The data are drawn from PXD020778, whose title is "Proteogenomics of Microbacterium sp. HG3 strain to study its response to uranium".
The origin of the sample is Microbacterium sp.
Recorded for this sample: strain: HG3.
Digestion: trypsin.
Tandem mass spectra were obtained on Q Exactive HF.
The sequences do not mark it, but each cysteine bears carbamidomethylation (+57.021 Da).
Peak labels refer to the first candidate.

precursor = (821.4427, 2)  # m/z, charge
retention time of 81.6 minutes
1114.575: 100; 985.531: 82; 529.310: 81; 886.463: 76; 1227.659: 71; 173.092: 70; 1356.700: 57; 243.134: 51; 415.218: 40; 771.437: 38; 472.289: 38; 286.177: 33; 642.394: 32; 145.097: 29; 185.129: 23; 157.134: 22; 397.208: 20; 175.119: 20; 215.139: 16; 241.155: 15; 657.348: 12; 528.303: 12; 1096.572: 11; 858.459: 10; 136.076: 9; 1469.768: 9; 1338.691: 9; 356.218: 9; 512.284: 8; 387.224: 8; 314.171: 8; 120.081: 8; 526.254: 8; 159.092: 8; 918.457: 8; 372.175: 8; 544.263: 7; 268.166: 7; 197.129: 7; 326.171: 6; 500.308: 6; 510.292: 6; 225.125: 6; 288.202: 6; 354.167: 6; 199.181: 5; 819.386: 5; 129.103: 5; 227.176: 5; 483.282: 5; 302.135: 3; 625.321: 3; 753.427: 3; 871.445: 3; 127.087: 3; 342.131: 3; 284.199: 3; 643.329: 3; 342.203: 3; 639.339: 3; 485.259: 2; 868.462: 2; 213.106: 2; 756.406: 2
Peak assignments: 175.12 -> y1, 288.20 -> y2, 472.29 -> y4, 529.31 -> y5, 642.39 -> y6, 771.44 -> y7, 886.46 -> y8, 985.53 -> y9, 1114.58 -> y10, 1227.66 -> y11, 1356.70 -> y12, 173.09 -> b2, 286.18 -> b3, 415.22 -> b4, 528.30 -> b5, 657.35 -> b6, 871.45 -> b8, 512.28 -> y5-NH3, 753.43 -> y7-H2O, 1096.57 -> y10-H2O, 1338.69 -> y12-H2O, 268.17 -> b3-H2O, 397.21 -> b4-H2O, 510.29 -> b5-H2O, 639.34 -> b6-H2O, 145.10 -> a2, 387.22 -> a4, 500.31 -> a5, 157.13 -> internal AI-CO, 185.13 -> internal AI, 215.14 -> internal IE-CO, 225.13 -> internal IE-H2O, 243.13 -> internal IE, 314.17 -> internal AIE, 342.20 -> internal LEV, 354.17 -> internal ELE-H2O, 356.22 -> internal IEL, 372.18 -> internal ELE, 485.26 -> internal IELE
Putative peptide: TAIELEVDEIGPSLR
ID confidence: high, 99%
Could also be: none in contention
Molecular formula: C71H120N18O26
Calculated mass: 1640.8621 Da
Precursor error: +5.3 ppm
Matched intensity: 88%
Backbone bonds with an ion: 12 of 14
Precursor neutral mass: 1640.871 Da
Order taken from the database: T1-A2, P12-S13